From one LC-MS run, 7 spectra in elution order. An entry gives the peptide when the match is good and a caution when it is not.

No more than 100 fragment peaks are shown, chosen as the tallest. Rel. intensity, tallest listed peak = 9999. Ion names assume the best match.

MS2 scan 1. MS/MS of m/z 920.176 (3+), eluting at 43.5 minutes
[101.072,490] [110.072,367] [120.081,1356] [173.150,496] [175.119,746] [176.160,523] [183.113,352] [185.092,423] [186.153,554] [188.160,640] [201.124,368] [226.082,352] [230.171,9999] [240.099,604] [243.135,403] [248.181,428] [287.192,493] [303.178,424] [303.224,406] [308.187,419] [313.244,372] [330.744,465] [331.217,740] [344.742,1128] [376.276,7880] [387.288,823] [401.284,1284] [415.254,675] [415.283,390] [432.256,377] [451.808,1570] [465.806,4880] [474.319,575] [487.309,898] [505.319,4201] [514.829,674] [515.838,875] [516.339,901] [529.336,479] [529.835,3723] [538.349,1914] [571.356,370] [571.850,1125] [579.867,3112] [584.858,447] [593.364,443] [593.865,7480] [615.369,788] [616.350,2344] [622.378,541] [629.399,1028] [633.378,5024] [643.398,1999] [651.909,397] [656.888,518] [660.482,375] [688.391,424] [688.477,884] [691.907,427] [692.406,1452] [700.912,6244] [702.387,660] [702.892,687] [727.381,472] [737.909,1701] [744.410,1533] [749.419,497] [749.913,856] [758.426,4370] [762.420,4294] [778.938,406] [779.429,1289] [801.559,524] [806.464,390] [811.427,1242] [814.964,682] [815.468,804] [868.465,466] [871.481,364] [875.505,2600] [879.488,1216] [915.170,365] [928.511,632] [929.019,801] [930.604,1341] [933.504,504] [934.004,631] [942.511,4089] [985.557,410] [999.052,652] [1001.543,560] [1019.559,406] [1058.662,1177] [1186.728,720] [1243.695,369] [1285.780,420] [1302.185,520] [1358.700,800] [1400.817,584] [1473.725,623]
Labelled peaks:
376.276 y1 +K[TMT6plex]
505.319 y2 +E
633.378 y3 +Q
762.420 y4 +E
875.505 y5 +L
1001.543 y7 +GS[Dehydrated]
1358.700 y10 +DLE
1473.725 y11 +D
331.217 b1 +[TMT6plex]-T
688.477 b2 +K[TMT6plex]
344.742 b2++
801.559 b3 +L
401.284 b3++
930.604 b4 +E
465.806 b4++
1058.662 b5 +Q
529.835 b5++
1186.728 b6 +Q
593.865 b6++
1285.780 b7 +V
643.398 b7++
1400.817 b8 +D
700.912 b8++
758.426 b9++ +D
814.964 b10++ +L
879.488 b11++ +E
942.511 b13++ +GS[Dehydrated]
999.052 b14++ +L
487.309 y2-H2O
615.369 y3-H2O
616.350 y3-NH3
308.187 y3-H2O++
744.410 y4-H2O
584.858 b6-H2O++
691.907 b8-H2O++
692.406 b8-NH3++
749.419 b9-H2O++
749.913 b9-NH3++
933.504 b13-H2O++
934.004 b13-NH3++
303.224 a1
660.482 a2
183.113 int. S[Dehydrated]L
243.135 int. LE
101.072 immonium Q
230.171 tag ion
815.468 b10++ iso1
Call: [TMT6plex]-TK[TMT6plex]LEQQVDDLEGS[Dehydrated]LEQEK[TMT6plex]
Conf.: low
Runners-up: [TMT6plex]-TK[TMT6plex]LEQQVDDLE[Dehydrated]GSLEQEK[TMT6plex] (very low)

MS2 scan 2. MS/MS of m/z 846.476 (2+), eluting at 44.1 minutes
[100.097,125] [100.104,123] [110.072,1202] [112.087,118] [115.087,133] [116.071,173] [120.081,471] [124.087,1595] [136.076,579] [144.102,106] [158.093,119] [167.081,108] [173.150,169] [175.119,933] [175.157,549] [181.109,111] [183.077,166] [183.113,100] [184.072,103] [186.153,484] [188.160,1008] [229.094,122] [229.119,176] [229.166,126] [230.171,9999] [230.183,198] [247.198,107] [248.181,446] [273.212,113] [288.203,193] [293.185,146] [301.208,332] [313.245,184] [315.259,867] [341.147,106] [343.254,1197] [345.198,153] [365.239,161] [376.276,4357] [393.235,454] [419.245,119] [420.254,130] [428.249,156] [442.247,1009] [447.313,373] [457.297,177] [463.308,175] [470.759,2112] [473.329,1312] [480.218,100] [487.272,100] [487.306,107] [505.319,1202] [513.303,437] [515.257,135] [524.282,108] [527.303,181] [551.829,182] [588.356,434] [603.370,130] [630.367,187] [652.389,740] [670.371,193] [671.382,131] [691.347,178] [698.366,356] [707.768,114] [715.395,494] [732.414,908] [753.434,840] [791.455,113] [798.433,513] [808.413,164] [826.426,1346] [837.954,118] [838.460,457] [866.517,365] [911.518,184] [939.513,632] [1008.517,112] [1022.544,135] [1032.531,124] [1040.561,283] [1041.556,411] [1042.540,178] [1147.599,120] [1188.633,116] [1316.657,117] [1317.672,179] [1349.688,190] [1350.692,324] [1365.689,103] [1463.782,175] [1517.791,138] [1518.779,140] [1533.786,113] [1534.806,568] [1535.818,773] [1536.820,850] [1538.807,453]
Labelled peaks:
376.276 y1 +K[TMT6plex]
505.319 y2 +E
652.389 y3 +F
753.434 y4 +T
866.517 y5 +I
1349.688 y10
343.254 b1 +[TMT6plex]-L
457.297 b2 +N
698.366 b5 +D[Dehydrated]GS
826.426 b6 +Q
939.513 b7 +I
1040.561 b8 +T
1316.657 b10 +FE
487.306 y2-H2O
808.413 b6-H2O
1022.544 b8-H2O
315.259 a1
670.371 a5
798.433 a6
911.518 a7
837.954 prec-NH3++
120.081 immonium F
230.171 tag ion
Call: [TMT6plex]-LND[Dehydrated]GSQITFEK[TMT6plex]
Conf.: moderate
Runners-up: [TMT6plex]-LNDGS[Dehydrated]QITFEK[TMT6plex] (very low)

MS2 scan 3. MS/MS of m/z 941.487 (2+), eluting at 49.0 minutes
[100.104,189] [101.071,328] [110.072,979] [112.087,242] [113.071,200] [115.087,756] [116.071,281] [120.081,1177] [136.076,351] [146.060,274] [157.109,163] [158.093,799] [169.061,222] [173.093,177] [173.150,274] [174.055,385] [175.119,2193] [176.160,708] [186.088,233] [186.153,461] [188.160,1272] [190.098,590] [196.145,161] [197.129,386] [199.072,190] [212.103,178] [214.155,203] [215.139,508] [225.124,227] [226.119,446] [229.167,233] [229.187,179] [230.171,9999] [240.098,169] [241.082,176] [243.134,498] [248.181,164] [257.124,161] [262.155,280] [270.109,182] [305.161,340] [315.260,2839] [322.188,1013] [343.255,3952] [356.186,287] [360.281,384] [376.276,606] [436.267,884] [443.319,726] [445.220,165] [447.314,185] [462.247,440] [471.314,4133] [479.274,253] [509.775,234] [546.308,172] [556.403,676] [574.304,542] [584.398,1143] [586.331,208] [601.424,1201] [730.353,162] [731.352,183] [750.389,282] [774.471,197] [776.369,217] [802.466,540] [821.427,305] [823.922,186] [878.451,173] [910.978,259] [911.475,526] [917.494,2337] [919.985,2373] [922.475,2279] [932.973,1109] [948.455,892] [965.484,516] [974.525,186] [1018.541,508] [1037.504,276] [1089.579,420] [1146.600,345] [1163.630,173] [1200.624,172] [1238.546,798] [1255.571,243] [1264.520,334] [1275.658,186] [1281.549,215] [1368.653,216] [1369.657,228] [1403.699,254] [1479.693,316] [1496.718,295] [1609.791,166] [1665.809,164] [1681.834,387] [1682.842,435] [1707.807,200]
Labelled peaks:
175.119 y1 +R
322.188 y2 +F
965.484 y8
343.255 b1 +[TMT6plex]-L
471.314 b2 +Q
584.398 b3 +I
802.466 b4 +W[Dioxidation]
917.494 b5 +D
1018.541 b6 +T
1089.579 b7 +A
1146.600 b8 +G
157.109 y1-H2O
158.093 y1-NH3
305.161 y2-NH3
776.369 y6-NH3
948.455 y8-NH3
1281.549 y10-NH3
315.260 a1
443.319 a2
556.403 a3
774.471 a4
932.973 prec-NH3++
101.071 immonium Q
112.087 immonium R-NH3
120.081 immonium F
230.171 tag ion
Call: [TMT6plex]-LQIW[Dioxidation]DTAGEERFR
Conf.: high
Runners-up: -

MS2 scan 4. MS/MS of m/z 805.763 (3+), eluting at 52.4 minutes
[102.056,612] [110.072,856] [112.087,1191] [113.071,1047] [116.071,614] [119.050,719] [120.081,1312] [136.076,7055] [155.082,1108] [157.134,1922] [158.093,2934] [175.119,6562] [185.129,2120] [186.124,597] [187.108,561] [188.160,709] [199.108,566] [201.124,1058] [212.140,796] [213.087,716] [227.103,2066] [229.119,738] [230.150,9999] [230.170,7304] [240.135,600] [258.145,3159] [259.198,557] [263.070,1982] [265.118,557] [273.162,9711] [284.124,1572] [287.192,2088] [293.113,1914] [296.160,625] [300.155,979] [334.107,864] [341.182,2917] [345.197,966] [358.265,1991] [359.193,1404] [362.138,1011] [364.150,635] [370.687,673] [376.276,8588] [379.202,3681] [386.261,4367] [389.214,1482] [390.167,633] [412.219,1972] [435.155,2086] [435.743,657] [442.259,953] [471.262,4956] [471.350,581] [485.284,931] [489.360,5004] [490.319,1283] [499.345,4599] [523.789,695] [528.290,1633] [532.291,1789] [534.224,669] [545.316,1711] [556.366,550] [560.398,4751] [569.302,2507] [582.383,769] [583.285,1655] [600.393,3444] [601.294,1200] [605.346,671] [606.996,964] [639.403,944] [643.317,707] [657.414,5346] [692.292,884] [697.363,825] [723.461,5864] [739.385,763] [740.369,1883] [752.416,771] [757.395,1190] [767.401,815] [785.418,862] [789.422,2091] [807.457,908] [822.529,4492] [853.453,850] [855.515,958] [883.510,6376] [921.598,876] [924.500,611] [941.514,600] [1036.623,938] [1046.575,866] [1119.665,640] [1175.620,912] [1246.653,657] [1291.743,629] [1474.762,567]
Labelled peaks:
175.119 y1 +R
545.316 y4 +AE[Methyl]R
273.162 y4++
757.395 y6 +PD
379.202 y6++
435.743 y7++ +L
941.514 y8 +A
471.262 y8++
287.192 b1 +[TMT6plex]-G
386.261 b2 +V
499.345 b3 +L
600.393 b4 +T
657.414 b5 +G
883.510 b7 +PE
1046.575 b8 +Y
1175.620 b9 +E
1246.653 b10 +A
1474.762 b12 +LD
158.093 y1-NH3
528.290 y4-NH3
643.317 y5-NH3
739.385 y6-H2O
740.369 y6-NH3
370.687 y6-NH3++
853.453 y7-NH3
582.383 b4-H2O
639.403 b5-H2O
259.198 a1
358.265 a2
471.350 a3
855.515 a7
155.082 int. GP
157.134 int. AL-CO
185.129 int. AL
199.108 int. PE-CO
201.124 int. LD-CO
213.087 int. PD
227.103 int. PE
229.119 int. LD
265.118 int. EY-CO
284.124 int. GPE
293.113 int. EY
300.155 int. ALD
364.150 int. YEA
390.167 int. PEY
583.285 int. PDAE[Methyl]R
102.056 immonium E
112.087 immonium R-NH3
136.076 immonium Y
230.170 tag ion
Call: [TMT6plex]-GVLTGPEYEALDALPDAE[Methyl]RR
Conf.: moderate
Runners-up: [TMT6plex]-GVLTGPEYEALDALPDAER[Methyl]R (very low)

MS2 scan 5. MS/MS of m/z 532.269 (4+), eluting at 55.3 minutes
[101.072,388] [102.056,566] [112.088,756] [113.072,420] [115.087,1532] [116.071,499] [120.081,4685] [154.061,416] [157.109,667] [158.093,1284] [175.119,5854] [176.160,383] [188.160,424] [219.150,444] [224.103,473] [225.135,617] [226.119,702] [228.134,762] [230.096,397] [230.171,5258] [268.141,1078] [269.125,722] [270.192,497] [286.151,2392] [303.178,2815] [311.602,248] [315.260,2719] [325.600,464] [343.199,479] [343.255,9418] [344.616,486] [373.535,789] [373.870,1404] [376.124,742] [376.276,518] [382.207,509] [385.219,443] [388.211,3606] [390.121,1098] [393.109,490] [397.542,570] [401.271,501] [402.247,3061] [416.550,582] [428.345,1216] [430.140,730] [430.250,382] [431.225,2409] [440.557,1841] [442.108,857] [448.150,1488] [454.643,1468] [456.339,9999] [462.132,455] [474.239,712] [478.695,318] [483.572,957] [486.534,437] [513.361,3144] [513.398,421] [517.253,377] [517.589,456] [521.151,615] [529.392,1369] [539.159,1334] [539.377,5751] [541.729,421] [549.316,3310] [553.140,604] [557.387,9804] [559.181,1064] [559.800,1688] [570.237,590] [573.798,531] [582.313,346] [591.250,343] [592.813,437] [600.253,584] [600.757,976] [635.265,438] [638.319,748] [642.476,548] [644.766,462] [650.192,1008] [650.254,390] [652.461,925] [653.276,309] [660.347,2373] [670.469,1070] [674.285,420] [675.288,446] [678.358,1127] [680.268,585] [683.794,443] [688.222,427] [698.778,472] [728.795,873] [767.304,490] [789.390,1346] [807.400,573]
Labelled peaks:
175.119 y1 +R
303.178 y2 +Q
402.247 y3 +V
549.316 y4 +F
678.358 y5 +E
807.400 y6 +E
600.253 y10++
680.268 y11++ +C[Carbamidomethyl]
728.795 y12++ +P
343.255 b1 +[TMT6plex]-L
456.339 b2 +L
557.387 b3 +T
670.469 b4 +L
157.109 y1-H2O
158.093 y1-NH3
286.151 y2-NH3
385.219 y3-NH3
660.347 y5-H2O
789.390 y6-H2O
478.695 y7-H2O++
591.250 y10-H2O++
539.377 b3-H2O
652.461 b4-H2O
315.260 a1
428.345 a2
529.392 a3
642.476 a4
226.119 int. GPA
228.134 int. VQ
101.072 immonium Q
102.056 immonium E
112.088 immonium R-NH3
120.081 immonium F
230.171 tag ion
Call: [TMT6plex]-LLTLPC[Carbamidomethyl]GPAEEEFVQR and a potassium ion in place of a proton (+37.956 Da), position not fixed by the fragments
Conf.: high
Runners-up: -

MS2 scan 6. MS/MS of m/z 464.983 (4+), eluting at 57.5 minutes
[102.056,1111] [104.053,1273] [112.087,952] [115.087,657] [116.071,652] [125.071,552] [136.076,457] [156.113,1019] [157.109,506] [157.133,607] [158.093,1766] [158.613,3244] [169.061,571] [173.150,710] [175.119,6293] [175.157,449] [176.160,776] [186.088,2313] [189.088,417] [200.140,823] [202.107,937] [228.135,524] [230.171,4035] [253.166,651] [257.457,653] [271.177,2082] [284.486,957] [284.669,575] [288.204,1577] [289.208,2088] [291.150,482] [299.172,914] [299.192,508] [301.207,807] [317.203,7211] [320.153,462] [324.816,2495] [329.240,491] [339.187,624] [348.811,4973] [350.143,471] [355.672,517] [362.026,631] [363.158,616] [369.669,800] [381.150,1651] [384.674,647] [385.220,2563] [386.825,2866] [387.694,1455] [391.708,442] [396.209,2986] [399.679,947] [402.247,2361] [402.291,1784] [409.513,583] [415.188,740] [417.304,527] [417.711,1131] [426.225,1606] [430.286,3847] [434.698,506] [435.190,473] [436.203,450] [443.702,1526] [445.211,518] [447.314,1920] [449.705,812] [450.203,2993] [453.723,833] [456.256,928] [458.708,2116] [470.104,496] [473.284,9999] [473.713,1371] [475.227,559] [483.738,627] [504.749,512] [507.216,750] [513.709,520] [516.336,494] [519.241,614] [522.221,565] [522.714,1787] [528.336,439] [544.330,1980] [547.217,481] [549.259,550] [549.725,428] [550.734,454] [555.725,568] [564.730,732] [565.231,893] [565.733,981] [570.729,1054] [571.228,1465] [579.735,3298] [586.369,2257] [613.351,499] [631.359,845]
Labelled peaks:
175.119 y1 +R
288.204 y2 +L
402.247 y3 +N
473.284 y4 +A
586.369 y5 +L
483.738 y8++ +D[Cation:Ca]NI
549.259 y9++ +M
317.203 b1 +[TMT6plex]-S
430.286 b2 +L
544.330 b3 +N
631.359 b4 +S
157.109 y1-H2O
158.093 y1-NH3
271.177 y2-NH3
385.220 y3-NH3
456.256 y4-NH3
475.227 y8-NH3++
613.351 b4-H2O
289.208 a1
402.291 a2
516.336 a3
299.172 int. LAN
102.056 immonium E
104.053 immonium M
112.087 immonium R-NH3
230.171 tag ion
Call: [TMT6plex]-SLNSEMDNILANLR and a calcium ion in place of two protons (+37.947 Da), position not fixed by the fragments
Conf.: high
Runners-up: -

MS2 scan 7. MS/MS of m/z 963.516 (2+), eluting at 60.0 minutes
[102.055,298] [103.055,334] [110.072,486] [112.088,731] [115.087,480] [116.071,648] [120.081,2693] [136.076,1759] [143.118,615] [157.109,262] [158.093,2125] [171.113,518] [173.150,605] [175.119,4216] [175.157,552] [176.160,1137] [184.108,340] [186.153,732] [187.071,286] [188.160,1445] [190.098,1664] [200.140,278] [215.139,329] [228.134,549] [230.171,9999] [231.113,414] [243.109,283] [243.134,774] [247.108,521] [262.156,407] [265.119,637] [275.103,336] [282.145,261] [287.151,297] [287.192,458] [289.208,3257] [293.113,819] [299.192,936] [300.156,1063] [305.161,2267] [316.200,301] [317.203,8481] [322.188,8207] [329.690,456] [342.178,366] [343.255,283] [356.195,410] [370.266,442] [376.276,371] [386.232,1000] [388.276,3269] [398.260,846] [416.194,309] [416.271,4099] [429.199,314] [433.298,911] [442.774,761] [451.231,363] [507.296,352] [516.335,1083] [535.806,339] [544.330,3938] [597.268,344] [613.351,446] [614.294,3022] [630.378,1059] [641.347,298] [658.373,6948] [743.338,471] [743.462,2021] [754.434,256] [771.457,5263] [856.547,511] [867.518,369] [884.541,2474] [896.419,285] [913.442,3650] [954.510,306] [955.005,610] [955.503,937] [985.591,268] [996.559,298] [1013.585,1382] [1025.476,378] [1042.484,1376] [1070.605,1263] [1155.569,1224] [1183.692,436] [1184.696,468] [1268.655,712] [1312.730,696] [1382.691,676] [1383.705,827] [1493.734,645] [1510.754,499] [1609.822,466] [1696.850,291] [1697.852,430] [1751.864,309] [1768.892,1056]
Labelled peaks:
175.119 y1 +R
322.188 y2 +F
451.231 y3 +E
614.294 y4 +Y
743.338 y5 +E
913.442 y7 +GL
1042.484 y8 +E
1155.569 y9 +I
1268.655 y10 +L
1382.691 y11 +N
1510.754 y12 +Q
1609.822 y13 +V
317.203 b1 +[TMT6plex]-S
416.271 b2 +V
544.330 b3 +Q
658.373 b4 +N
771.457 b5 +L
884.541 b6 +I
1013.585 b7 +E
1070.605 b8 +G
1183.692 b9 +L
1312.730 b10 +E
157.109 y1-H2O
158.093 y1-NH3
305.161 y2-NH3
597.268 y4-NH3
896.419 y7-NH3
1493.734 y12-NH3
398.260 b2-H2O
641.347 b4-NH3
754.434 b5-NH3
867.518 b6-NH3
996.559 b7-NH3
289.208 a1
388.276 a2
516.335 a3
630.378 a4
743.462 a5
856.547 a6
985.591 a7
954.510 prec-H2O++
955.005 prec-NH3++
143.118 int. GL-CO
171.113 int. GL
187.071 int. EG
200.140 int. VQ-CO
215.139 int. IE-CO
228.134 int. VQ
243.109 int. QN
243.134 int. IE
265.119 int. EY-CO
275.103 int. EY-H2O
282.145 int. IEG-H2O
293.113 int. EY
300.156 int. IEG
342.178 int. VQN
356.195 int. QNL
429.199 int. EGLE
102.055 immonium E
112.088 immonium R-NH3
120.081 immonium F
136.076 immonium Y
230.171 tag ion
955.503 prec-NH3++ iso1
1184.696 b9 iso1
1383.705 y11 iso1
Call: [TMT6plex]-SVQNLIEGLEYEFR
Conf.: very high
Runners-up: -

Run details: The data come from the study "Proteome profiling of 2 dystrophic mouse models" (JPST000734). The biological source of the sample is Mus musculus. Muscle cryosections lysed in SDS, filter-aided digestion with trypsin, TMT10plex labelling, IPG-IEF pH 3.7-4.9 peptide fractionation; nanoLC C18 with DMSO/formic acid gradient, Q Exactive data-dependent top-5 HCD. Sample details: strain: C57BL/6 background; material: tibialis anterior muscle; health: mixed: healthy and Duchenne muscular dystrophy models; multiplexed genotypes: wild type, mdx, mdx52 (3 mice each); fraction: IEF fraction 37. The protease used was trypsin. Setup: Q Exactive, HCD.